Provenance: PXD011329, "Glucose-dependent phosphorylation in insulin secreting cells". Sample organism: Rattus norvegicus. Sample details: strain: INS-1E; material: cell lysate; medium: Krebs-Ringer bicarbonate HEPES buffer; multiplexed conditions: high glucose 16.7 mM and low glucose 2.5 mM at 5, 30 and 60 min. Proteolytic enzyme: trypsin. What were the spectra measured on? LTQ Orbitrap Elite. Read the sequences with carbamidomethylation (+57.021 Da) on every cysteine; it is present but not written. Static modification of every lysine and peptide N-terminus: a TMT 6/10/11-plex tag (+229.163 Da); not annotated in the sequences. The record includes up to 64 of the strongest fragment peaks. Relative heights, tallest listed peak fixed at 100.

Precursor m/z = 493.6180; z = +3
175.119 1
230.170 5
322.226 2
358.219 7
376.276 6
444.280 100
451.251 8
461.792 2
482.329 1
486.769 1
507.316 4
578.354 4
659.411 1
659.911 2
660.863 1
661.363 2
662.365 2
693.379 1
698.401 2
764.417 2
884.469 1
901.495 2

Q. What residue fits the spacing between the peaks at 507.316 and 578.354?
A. Subtraction gives 71.038, which matches the residue mass of alanine (A) (71.037).

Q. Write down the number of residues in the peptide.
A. Its length is 9 residues.

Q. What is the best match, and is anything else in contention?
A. RLTDADAMK
Match probability: 99%

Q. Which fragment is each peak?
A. [(230.170, "cleaved tag"), (358.219, "b4^2"), (376.276, "y1"), (451.251, "b6^2"), (482.329, "b2-NH3"), (486.769, "b7^2"), (507.316, "y2"), (578.354, "y3"), (693.379, "y4"), (698.401, "b4-NH3"), (764.417, "y5"), (884.469, "b6-NH3"), (901.495, "b6")]

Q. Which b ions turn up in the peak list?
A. b4, b6 and b7.

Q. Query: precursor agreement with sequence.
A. We calculate m/z 493.6182, so the error is -0.5 ppm.

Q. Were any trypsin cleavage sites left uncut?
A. The chain stayed uncut after R1, which makes 1.